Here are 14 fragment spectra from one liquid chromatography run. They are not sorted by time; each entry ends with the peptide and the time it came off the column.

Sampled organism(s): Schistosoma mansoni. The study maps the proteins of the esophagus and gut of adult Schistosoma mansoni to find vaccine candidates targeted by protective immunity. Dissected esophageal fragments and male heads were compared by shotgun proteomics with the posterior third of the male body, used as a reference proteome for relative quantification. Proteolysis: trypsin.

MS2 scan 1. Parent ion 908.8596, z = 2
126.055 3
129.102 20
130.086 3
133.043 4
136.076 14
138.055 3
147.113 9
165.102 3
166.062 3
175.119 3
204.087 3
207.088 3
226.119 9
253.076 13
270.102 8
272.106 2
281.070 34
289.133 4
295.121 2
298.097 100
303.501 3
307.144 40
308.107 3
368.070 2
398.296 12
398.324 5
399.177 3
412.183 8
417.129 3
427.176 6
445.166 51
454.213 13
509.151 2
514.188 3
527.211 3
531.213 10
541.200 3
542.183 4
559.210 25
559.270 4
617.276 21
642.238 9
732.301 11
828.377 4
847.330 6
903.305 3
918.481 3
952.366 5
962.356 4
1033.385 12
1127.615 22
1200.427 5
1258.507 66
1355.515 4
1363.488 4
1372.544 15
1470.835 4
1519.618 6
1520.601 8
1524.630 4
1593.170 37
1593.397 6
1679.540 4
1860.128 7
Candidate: C[+57.0215]HFNPQADDDYFC[+57.0215]K
Reliability: 99%
Annotation:
* 147.113 = y1 +K
* 307.144 = y2 +C[+57.0215]
* 454.213 = y3 +F
* 617.276 = y4 +Y
* 732.301 = y5 +D
* 847.330 = y6 +D
* 962.356 = y7 +D
* 1033.385 = y8 +A
* 1258.507 = y10 +PQ
* 1372.544 = y11 +N
* 1519.618 = y12 +F
* 298.097 = b2 +C[+57.0215]H
* 445.166 = b3 +F
* 559.210 = b4 +N
* 1200.427 = b10
* 129.102 = y1-H2O
* 130.086 = y1-NH3
* 289.133 = y2-H2O
* 1355.515 = y11-NH3
* 541.200 = b4-H2O
* 542.183 = b4-NH3
* 952.366 = b8-H2O
* 133.043 = a1
* 270.102 = a2
* 531.213 = a4
* 226.119 = int. PQ
* 308.107 = int. FC[+57.0215]
* 399.177 = int. HFN
* 412.183 = int. PQAD
* 417.129 = int. ADDD
* 509.151 = int. DDDY
* 527.211 = int. PQADD
* 642.238 = int. PQADDD
* 136.076 = immonium Y
Recorded at 39.7 min

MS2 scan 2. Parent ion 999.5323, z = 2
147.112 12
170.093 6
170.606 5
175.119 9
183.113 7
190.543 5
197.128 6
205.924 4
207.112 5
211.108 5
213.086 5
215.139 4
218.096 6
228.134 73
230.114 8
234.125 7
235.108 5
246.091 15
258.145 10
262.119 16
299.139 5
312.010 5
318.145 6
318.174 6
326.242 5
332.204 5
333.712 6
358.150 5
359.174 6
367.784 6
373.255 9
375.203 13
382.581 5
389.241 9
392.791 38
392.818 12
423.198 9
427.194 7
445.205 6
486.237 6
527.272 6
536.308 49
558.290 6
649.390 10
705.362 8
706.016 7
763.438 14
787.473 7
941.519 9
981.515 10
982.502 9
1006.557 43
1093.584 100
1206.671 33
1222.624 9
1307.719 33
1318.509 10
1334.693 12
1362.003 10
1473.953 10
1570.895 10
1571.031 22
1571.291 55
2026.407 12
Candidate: INFSTQTISGSVNIFLEK
Reliability: 99%
Annotation:
* 147.112 = y1 +K
* 389.241 = y3 +LE
* 536.308 = y4 +F
* 649.390 = y5 +I
* 763.438 = y6 +N
* 1006.557 = y9 +GSV
* 1093.584 = y10 +S
* 1206.671 = y11 +I
* 1307.719 = y12 +T
* 228.134 = b2 +IN
* 375.203 = b3 +F
* 258.145 = y2-H2O
* 211.108 = b2-NH3
* 445.205 = b4-NH3
* 197.128 = int. TI-H2O
* 207.112 = int. FS-CO
* 215.139 = int. TI
* 230.114 = int. TQ
* 234.125 = int. NF-CO
* 235.108 = int. FS
* 262.119 = int. NF
Recorded at 70.3 min

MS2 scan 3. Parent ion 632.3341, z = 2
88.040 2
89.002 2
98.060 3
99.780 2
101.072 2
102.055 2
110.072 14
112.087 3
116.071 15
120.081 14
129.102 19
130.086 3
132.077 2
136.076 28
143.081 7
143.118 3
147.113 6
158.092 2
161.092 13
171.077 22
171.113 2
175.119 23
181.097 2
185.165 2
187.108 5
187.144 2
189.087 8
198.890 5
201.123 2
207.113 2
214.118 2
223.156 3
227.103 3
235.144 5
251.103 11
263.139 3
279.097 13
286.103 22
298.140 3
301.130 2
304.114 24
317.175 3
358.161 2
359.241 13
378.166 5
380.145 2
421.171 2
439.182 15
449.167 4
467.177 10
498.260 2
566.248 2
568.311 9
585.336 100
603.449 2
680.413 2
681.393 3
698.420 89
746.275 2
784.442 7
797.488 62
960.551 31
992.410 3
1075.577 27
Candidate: STDYVLPEALR
Reliability: 99%
Annotation:
* 175.119 = y1 +R
* 359.241 = y3 +AL
* 585.336 = y5 +PE
* 698.420 = y6 +L
* 797.488 = y7 +V
* 960.551 = y8 +Y
* 1075.577 = y9 +D
* 189.087 = b2 +ST
* 304.114 = b3 +D
* 467.177 = b4 +Y
* 566.248 = b5 +V
* 158.092 = y1-NH3
* 568.311 = y5-NH3
* 680.413 = y6-H2O
* 681.393 = y6-NH3
* 171.077 = b2-H2O
* 286.103 = b3-H2O
* 449.167 = b4-H2O
* 161.092 = a2
* 439.182 = a4
* 227.103 = int. PE
* 235.144 = int. YV-CO
* 251.103 = int. DY-CO
* 263.139 = int. YV
* 279.097 = int. DY
* 298.140 = int. PEA
* 378.166 = int. DYV
* 380.145 = int. TDY
* 88.040 = immonium D
* 102.055 = immonium E
* 112.087 = immonium R-NH3
* 136.076 = immonium Y
Recorded at 51.7 min

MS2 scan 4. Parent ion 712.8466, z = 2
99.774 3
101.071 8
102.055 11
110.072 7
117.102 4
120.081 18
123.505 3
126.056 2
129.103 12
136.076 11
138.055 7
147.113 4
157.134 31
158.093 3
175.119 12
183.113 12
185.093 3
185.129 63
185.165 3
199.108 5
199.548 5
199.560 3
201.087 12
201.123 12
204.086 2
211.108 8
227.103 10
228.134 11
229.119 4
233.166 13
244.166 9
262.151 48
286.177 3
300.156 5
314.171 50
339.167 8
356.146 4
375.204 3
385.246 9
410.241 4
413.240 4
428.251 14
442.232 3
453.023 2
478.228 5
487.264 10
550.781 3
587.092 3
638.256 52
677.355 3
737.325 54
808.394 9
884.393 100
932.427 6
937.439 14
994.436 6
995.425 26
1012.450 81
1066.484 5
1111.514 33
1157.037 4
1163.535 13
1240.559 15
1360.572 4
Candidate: LAEVQFVC[+57.0215]TDSR
Reliability: 99%
Annotation:
* 175.119 = y1 +R
* 262.151 = y2 +S
* 478.228 = y4 +TD
* 638.256 = y5 +C[+57.0215]
* 737.325 = y6 +V
* 884.393 = y7 +F
* 1012.450 = y8 +Q
* 1111.514 = y9 +V
* 1240.559 = y10 +E
* 185.129 = b2 +LA
* 314.171 = b3 +E
* 413.240 = b4 +V
* 1163.535 = b10
* 158.093 = y1-NH3
* 994.436 = y8-H2O
* 995.425 = y8-NH3
* 157.134 = a2
* 286.177 = a3
* 385.246 = a4
* 201.087 = int. AE
* 201.123 = int. EV-CO
* 211.108 = int. EV-H2O
* 228.134 = int. VQ
* 229.119 = int. EV
* 300.156 = int. AEV
* 375.204 = int. VQF
* 101.071 = immonium Q
* 102.055 = immonium E
* 120.081 = immonium F
Recorded at 44.8 min

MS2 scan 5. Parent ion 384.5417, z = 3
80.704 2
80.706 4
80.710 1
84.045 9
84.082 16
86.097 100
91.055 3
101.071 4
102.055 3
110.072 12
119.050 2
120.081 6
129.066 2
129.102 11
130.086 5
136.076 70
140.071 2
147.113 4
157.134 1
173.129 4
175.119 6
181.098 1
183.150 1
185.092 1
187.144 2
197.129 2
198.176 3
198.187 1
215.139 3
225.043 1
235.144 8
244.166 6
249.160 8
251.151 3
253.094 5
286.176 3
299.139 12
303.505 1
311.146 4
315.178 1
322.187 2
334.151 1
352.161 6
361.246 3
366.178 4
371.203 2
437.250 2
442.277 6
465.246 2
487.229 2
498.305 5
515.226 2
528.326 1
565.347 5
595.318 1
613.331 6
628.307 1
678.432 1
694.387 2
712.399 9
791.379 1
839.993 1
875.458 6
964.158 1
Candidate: IYYVDHLTK
Reliability: 99%
Annotation:
* 147.113 = y1 +K
* 361.246 = y3 +LT
* 498.305 = y4 +H
* 613.331 = y5 +D
* 712.399 = y6 +V
* 875.458 = y7 +Y
* 791.379 = b6
* 129.102 = y1-H2O
* 130.086 = y1-NH3
* 595.318 = y5-H2O
* 694.387 = y6-H2O
* 249.160 = a2
* 187.144 = int. LT-CO
* 197.129 = int. LT-H2O
* 215.139 = int. LT
* 251.151 = int. HL
* 253.094 = int. DH
* 352.161 = int. VDH
* 366.178 = int. DHL
* 465.246 = int. VDHL
* 515.226 = int. YVDH
* 84.082 = immonium K-NH3
* 86.097 = immonium L/I
* 110.072 = immonium H
* 136.076 = immonium Y
Recorded at 36.3 min

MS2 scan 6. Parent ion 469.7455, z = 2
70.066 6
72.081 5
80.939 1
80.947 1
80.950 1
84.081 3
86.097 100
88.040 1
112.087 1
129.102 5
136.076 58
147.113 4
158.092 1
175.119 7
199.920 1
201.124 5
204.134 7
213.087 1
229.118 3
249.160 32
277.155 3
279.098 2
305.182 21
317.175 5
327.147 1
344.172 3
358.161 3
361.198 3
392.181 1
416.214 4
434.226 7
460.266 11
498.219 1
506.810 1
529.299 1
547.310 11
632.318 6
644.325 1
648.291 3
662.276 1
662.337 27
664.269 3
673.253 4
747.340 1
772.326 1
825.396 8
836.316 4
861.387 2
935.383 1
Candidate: LYDLETGK
Reliability: 99%
Annotation:
* 147.113 = y1 +K
* 204.134 = y2 +G
* 305.182 = y3 +T
* 434.226 = y4 +E
* 547.310 = y5 +L
* 662.337 = y6 +D
* 825.396 = y7 +Y
* 277.155 = b2 +LY
* 392.181 = b3 +D
* 129.102 = y1-H2O
* 416.214 = y4-H2O
* 529.299 = y5-H2O
* 644.325 = y6-H2O
* 249.160 = a2
* 201.124 = int. DL-CO
* 229.118 = int. DL
* 279.098 = int. YD
* 358.161 = int. DLE
* 84.081 = immonium K-NH3
* 86.097 = immonium L/I
* 88.040 = immonium D
* 136.076 = immonium Y
Likely interfering peptide: LYDRNDGDVWR (3+, m/z 470.23): y1 175.119, y2 361.198, y3 460.266, y5 632.318, y6 747.340, y7 861.387
Recorded at 35.5 min

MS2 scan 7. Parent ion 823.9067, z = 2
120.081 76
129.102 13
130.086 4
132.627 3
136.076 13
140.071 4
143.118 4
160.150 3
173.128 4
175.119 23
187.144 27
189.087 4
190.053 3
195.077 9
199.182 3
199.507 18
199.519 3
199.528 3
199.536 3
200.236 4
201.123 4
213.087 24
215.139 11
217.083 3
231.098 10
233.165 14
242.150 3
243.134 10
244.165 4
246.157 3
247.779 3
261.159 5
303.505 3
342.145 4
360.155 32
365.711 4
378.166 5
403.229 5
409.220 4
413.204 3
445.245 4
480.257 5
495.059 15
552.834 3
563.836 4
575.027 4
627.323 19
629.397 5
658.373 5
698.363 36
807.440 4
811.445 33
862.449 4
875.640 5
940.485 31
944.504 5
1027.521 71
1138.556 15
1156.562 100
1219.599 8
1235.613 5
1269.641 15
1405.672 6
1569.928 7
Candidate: ETFIESELAFAYAR
Reliability: 99%
Annotation:
* 175.119 = y1 +R
* 246.157 = y2 +A
* 409.220 = y3 +Y
* 480.257 = y4 +A
* 627.323 = y5 +F
* 698.363 = y6 +A
* 811.445 = y7 +L
* 940.485 = y8 +E
* 1027.521 = y9 +S
* 1156.562 = y10 +E
* 1269.641 = y11 +I
* 231.098 = b2 +ET
* 378.166 = b3 +F
* 1138.556 = y10-H2O
* 213.087 = b2-H2O
* 360.155 = b3-H2O
* 189.087 = int. ES-CO
* 215.139 = int. IE-CO
* 217.083 = int. ES
* 233.165 = int. FI-CO
* 243.134 = int. IE
* 261.159 = int. FI
* 120.081 = immonium F
* 136.076 = immonium Y
Recorded at 70.1 min

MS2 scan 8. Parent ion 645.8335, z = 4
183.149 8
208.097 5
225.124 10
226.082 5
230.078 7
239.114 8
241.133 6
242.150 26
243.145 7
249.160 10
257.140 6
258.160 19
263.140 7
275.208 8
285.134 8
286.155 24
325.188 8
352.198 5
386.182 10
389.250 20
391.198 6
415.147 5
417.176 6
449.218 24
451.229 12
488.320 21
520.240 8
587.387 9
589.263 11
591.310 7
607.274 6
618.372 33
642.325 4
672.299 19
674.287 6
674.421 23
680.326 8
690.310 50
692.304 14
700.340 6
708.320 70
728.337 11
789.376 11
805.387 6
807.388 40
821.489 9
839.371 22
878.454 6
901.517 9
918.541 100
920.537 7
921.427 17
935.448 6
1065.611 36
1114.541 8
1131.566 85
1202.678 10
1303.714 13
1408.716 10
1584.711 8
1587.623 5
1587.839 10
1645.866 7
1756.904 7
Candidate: KFDESTVQNDITHFPFSVVNKK
Reliability: 99%
Annotation:
* 275.208 = y2 +KK
* 389.250 = y3 +N
* 488.320 = y4 +V
* 587.387 = y5 +V
* 674.421 = y6 +S
* 821.489 = y7 +F
* 918.541 = y8 +P
* 1065.611 = y9 +F
* 1202.678 = y10 +H
* 1303.714 = y11 +T
* 1645.866 = y14 +NDI
* 391.198 = b3 +KFD
* 520.240 = b4 +E
* 607.274 = b5 +S
* 708.320 = b6 +T
* 807.388 = b7 +V
* 935.448 = b8 +Q
* 901.517 = y8-NH3
* 1756.904 = y15-NH3
* 878.454 = y15-H2O²⁺
* 258.160 = b2-H2O
* 589.263 = b5-H2O
* 690.310 = b6-H2O
* 789.376 = b7-H2O
* 680.326 = a6
* 230.078 = int. ND
* 239.114 = int. TH
* 243.145 = int. NK
* 257.140 = int. HF-CO
* 285.134 = int. HF
* 352.198 = int. ITH
* 386.182 = int. THF
Recorded at 57.7 min

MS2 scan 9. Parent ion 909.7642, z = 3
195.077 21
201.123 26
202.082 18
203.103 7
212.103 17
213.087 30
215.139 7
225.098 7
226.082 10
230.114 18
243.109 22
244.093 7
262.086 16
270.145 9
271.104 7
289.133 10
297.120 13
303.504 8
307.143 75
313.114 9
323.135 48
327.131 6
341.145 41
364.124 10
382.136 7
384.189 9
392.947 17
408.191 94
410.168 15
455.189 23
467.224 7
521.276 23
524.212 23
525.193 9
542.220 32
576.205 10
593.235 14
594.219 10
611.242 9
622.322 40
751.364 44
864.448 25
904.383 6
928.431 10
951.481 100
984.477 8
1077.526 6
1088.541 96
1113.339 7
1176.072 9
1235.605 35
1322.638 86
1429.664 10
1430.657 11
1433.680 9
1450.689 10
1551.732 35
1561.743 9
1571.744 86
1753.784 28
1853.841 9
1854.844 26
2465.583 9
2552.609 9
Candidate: ETQNSSLLTSDTQSFHSIETITC[+57.0215]K
Reliability: 99%
Annotation:
* 307.143 = y2 +C[+57.0215]K
* 408.191 = y3 +T
* 521.276 = y4 +I
* 622.322 = y5 +T
* 751.364 = y6 +E
* 864.448 = y7 +I
* 951.481 = y8 +S
* 1088.541 = y9 +H
* 1235.605 = y10 +F
* 1322.638 = y11 +S
* 1450.689 = y12 +Q
* 1551.732 = y13 +T
* 1753.784 = y15 +SD
* 1854.844 = y16 +T
* 984.477 = y17²⁺ +L
* 289.133 = y2-H2O
* 1433.680 = y12-NH3
* 1176.072 = y21-H2O²⁺
* 213.087 = b2-H2O
* 341.145 = b3-H2O
* 455.189 = b4-H2O
* 542.220 = b5-H2O
* 203.103 = a2
* 201.123 = int. SL
* 202.082 = int. NS
* 212.103 = int. TQ-H2O
* 215.139 = int. LT
* 225.098 = int. HS
* 230.114 = int. TQ
* 243.109 = int. QN
* 262.086 = int. TC[+57.0215]
* 467.224 = int. HSIE
Recorded at 53.2 min

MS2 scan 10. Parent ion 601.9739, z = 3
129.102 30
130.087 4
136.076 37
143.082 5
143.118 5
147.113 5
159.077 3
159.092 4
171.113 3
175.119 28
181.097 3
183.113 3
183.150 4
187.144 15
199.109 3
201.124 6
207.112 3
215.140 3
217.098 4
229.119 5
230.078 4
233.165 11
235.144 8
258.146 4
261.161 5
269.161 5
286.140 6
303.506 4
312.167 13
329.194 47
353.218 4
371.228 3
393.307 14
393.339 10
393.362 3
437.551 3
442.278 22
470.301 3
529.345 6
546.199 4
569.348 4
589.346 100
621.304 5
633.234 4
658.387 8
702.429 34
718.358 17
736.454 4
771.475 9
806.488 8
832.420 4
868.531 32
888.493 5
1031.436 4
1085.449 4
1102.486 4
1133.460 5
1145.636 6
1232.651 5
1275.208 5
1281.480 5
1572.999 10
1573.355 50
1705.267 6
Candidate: IDGLSC[+57.0215]GVNDAIFIPGR
Reliability: 99%
Annotation:
* 175.119 = y1 +R
* 329.194 = y3 +PG
* 442.278 = y4 +I
* 589.346 = y5 +F
* 702.429 = y6 +I
* 888.493 = y8 +DA
* 229.119 = b2 +ID
* 286.140 = b3 +G
* 1102.486 = b11
* 312.167 = y3-NH3
* 1085.449 = b11-NH3
* 201.124 = a2
* 258.146 = a3
* 143.118 = int. GL-CO
* 171.113 = int. GL
* 230.078 = int. ND
* 233.165 = int. IF-CO
* 261.161 = int. IF
Likely interfering peptide: FSTPLELLQR (2+, m/z 602.34): y4 529.345, y5 658.387, y6 771.475, y7 868.531
Recorded at 63.1 min

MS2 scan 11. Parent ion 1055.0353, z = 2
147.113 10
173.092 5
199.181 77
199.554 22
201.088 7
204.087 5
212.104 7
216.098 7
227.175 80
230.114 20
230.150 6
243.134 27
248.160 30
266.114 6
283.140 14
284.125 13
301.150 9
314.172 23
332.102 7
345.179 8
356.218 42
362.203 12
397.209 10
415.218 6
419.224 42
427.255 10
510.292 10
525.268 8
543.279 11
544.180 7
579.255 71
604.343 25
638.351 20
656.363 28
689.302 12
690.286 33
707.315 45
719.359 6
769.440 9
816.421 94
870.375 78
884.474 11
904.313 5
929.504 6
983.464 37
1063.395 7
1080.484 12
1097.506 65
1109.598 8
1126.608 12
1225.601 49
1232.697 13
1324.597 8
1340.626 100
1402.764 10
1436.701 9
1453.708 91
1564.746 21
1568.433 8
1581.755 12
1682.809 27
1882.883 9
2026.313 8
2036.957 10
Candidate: ILEATQLDKNLYQC[+57.0215]GNTK
Reliability: 99%
Annotation:
* 147.113 = y1 +K
* 248.160 = y2 +T
* 362.203 = y3 +N
* 419.224 = y4 +G
* 579.255 = y5 +C[+57.0215]
* 707.315 = y6 +Q
* 870.375 = y7 +Y
* 983.464 = y8 +L
* 1097.506 = y9 +N
* 1225.601 = y10 +K
* 1340.626 = y11 +D
* 1453.708 = y12 +L
* 1581.755 = y13 +Q
* 1682.809 = y14 +T
* 1882.883 = y16 +EA
* 227.175 = b2 +IL
* 356.218 = b3 +E
* 427.255 = b4 +A
* 656.363 = b6 +TQ
* 769.440 = b7 +L
* 884.474 = b8 +D
* 1126.608 = b10 +KN
* 1402.764 = b12 +LY
* 230.150 = y2-H2O
* 345.179 = y3-NH3
* 689.302 = y6-H2O
* 690.286 = y6-NH3
* 1080.484 = y9-NH3
* 1564.746 = y13-NH3
* 510.292 = b5-H2O
* 638.351 = b6-H2O
* 199.181 = a2
* 173.092 = int. AT
* 201.088 = int. EA
* 212.104 = int. TQ-H2O
* 216.098 = int. NT
* 230.114 = int. TQ
* 243.134 = int. LE
* 283.140 = int. ATQ-H2O
* 301.150 = int. ATQ
* 314.172 = int. LEA
* 332.102 = int. C[+57.0215]GN
* 415.218 = int. LEAT
Recorded at 43.8 min

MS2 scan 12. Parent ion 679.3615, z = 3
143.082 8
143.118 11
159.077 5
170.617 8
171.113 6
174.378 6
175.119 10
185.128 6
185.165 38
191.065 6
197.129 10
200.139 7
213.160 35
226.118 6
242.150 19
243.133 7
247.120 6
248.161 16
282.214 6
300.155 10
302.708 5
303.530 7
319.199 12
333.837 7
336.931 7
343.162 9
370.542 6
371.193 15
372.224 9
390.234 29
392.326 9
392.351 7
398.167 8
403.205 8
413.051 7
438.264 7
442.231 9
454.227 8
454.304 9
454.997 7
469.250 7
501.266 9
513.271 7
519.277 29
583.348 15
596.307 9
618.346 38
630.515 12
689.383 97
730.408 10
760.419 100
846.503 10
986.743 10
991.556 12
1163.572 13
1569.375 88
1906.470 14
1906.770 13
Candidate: LVLQEFFGDNLAAVEAATK
Reliability: 99%
Annotation:
* 248.161 = y2 +TK
* 319.199 = y3 +A
* 390.234 = y4 +A
* 519.277 = y5 +E
* 618.346 = y6 +V
* 689.383 = y7 +A
* 760.419 = y8 +A
* 213.160 = b2 +LV
* 454.304 = b4 +LQ
* 583.348 = b5 +E
* 730.408 = b6 +F
* 1163.572 = b10
* 372.224 = y4-H2O
* 501.266 = y5-H2O
* 185.165 = a2
* 143.082 = int. AA
* 143.118 = int. AV-CO
* 171.113 = int. AV
* 185.128 = int. LA
* 242.150 = int. LQ
* 300.155 = int. AVE
* 343.162 = int. DNL
* 371.193 = int. LQE
Recorded at 79.8 min

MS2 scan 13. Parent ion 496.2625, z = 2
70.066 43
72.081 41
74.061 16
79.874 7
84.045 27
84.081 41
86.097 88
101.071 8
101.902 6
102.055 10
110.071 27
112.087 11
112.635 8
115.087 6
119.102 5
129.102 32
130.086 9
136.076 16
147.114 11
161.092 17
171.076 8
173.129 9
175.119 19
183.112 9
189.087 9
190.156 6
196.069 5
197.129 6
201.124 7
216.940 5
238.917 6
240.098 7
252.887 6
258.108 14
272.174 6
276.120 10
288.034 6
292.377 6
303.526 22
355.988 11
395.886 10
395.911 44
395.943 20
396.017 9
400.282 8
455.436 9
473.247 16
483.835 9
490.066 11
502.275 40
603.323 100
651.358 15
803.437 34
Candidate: TSSLTGVNGR
Reliability: 99%
Annotation:
* 175.119 = y1 +R
* 502.275 = y5
* 603.323 = y6 +T
* 803.437 = y8 +SL
* 189.087 = b2 +TS
* 276.120 = b3 +S
* 171.076 = b2-H2O
* 258.108 = b3-H2O
* 74.061 = a1
* 161.092 = a2
* 173.129 = int. SL-CO
* 183.112 = int. SL-H2O
* 201.124 = int. SL
* 72.081 = immonium V
* 86.097 = immonium L/I
* 112.087 = immonium R-NH3
Recorded at 22.6 min

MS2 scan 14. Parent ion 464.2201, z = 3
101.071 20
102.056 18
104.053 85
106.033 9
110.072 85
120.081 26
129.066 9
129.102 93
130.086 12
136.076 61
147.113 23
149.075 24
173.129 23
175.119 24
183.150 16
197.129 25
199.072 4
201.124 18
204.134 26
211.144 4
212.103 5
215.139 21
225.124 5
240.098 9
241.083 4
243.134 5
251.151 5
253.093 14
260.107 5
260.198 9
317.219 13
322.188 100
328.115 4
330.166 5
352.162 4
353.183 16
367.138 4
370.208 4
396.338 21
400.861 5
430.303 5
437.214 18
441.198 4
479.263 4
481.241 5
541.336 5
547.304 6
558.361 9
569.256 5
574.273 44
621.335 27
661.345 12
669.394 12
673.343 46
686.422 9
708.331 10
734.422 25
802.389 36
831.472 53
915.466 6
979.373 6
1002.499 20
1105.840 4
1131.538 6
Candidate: MQESLEVHDFR
Reliability: 99%
Annotation:
* 175.119 = y1 +R
* 322.188 = y2 +F
* 437.214 = y3 +D
* 574.273 = y4 +H
* 673.343 = y5 +V
* 802.389 = y6 +E
* 915.466 = y7 +L
* 1002.499 = y8 +S
* 1131.538 = y9 +E
* 260.107 = b2 +MQ
* 173.129 = int. SL-CO
* 201.124 = int. SL
* 253.093 = int. HD
* 330.166 = int. ESL
* 352.162 = int. VHD
* 479.263 = int. LEVH
* 101.071 = immonium Q
* 102.056 = immonium E
* 104.053 = immonium M
* 110.072 = immonium H
* 120.081 = immonium F
Likely interfering peptide: EIQQILGK (2+, m/z 464.78): y1 147.113, y2 204.134, b2 243.134, y3 317.219, y4 430.303, y5 558.361, y6 686.422
Recorded at 37.3 min